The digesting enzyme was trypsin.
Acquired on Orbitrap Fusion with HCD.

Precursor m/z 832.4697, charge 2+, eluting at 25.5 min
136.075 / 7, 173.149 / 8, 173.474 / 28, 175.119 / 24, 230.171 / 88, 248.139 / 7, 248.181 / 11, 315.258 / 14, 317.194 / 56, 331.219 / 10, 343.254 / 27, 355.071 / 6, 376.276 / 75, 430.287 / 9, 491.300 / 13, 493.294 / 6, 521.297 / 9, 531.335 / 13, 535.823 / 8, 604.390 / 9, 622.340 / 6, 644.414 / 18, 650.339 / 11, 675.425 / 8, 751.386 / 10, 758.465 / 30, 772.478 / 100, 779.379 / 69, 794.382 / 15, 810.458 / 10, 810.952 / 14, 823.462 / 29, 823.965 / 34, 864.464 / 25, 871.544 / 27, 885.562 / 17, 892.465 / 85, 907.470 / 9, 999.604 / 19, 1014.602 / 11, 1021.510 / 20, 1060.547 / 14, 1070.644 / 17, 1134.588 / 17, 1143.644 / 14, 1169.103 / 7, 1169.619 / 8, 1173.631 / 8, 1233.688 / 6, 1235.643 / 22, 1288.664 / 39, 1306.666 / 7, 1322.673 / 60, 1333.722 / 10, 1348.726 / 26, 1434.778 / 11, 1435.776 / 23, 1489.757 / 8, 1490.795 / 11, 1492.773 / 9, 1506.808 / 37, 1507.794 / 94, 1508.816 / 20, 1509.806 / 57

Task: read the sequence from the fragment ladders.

Given a precursor m/z of 832.4697 and a charge of 2+, the neutral mass equals 1662.925 Da.

y ions: C-terminus first, starting mass water plus a proton (19.018):
y1 376.276: +357.258 = K(+229.16)
y2 491.300: +115.024 = D
y3 604.390: +113.090 = L/I
y4 675.425: +71.035 = A
y5 772.478: +97.053 = P
y6 885.562: +113.084 = L/I
y7 1014.602: +129.040 = E
y8 1143.644: +129.042 = E
y9 1333.722: +190.078 = W(+3.99)
Interval from the last y ion to the full peptide (MH+): 330.21 = T with the terminal +229.16

b ions: N-terminus first, starting mass one proton (1.007):
b1 331.219: +330.212 = T with the terminal +229.16
b2 521.297: +190.078 = W(+3.99)
b3 650.339: +129.042 = E
b4 779.379: +129.040 = E
b5 892.465: +113.086 = L/I
b7 1060.547: +168.082 = a gap that may be A + P (this step gives no order)
b8 1173.631: +113.084 = L/I
b9 1288.664: +115.033 = D
Step from the last b ion to MH+ less water: 357.26 = K(+229.16)

matched_peptide = [+229.1629]-TW[+3.9949]EEIPALDK[+229.1629]; calculated_mass = 1662.923 Da. Note that the steps do not separate L from I.

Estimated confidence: 90%
Assigned peaks: cleaved tag (230.171); b1 (331.219); y1 (376.276); y2 (491.300); a2 (493.294); b2 (521.297); y3 (604.390); a3 (622.340); b3 (650.339); y4 (675.425); a4 (751.386); y5 (772.478); b4 (779.379); precursor-H2O(2+) (823.462); precursor-NH3(2+) (823.965); a5 (864.464); y6 (885.562); b5 (892.465); y7 (1014.602); b7 (1060.547); y8 (1143.644); b8 (1173.631); b9 (1288.664); y9 (1333.722)